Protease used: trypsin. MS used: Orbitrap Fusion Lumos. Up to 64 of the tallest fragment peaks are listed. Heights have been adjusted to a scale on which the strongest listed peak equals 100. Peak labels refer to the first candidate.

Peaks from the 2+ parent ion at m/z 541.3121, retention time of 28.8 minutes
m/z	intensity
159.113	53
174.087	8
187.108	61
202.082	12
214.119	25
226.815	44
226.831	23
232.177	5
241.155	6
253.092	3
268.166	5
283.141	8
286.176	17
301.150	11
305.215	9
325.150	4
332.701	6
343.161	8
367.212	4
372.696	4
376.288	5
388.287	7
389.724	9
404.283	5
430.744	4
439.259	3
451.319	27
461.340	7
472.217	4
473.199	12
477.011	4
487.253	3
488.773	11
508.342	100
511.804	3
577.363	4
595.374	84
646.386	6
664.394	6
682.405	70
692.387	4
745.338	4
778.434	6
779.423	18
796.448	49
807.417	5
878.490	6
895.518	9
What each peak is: 159.113 -> a2 | 174.087 -> NS-CO internal | 187.108 -> b2 | 202.082 -> NS internal | 214.119 -> VN internal | 268.166 -> b3-H2O | 283.141 -> VNS-H2O internal | 286.176 -> b3 | 301.150 -> VNS internal | 305.215 -> whole tag | 332.701 -> y4-H2O^2+ | 389.724 -> y5-H2O^2+ | 439.259 -> y6-H2O^2+ | 451.319 -> y1 | 487.253 -> b5 | 508.342 -> y2 | 577.363 -> y3-H2O | 595.374 -> y3 | 664.394 -> y4-H2O | 682.405 -> y4 | 778.434 -> y5-H2O | 779.423 -> y5-NH3 | 796.448 -> y5 | 878.490 -> y6-NH3 | 895.518 -> y6
Proposed peptide: SVVNSSGK[TMTpro]
Confidence: 99%
Modifications: a TMTpro tag on K8
Formula: C39[13C]7H81N11[15N]2O16
Theoretical neutral mass: 1080.6100 Da
Error: -0.3 ppm
Bonds covered: 6 of 7
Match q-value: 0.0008
Neutral mass: 1080.610 Da
Order taken from the database: S1-V2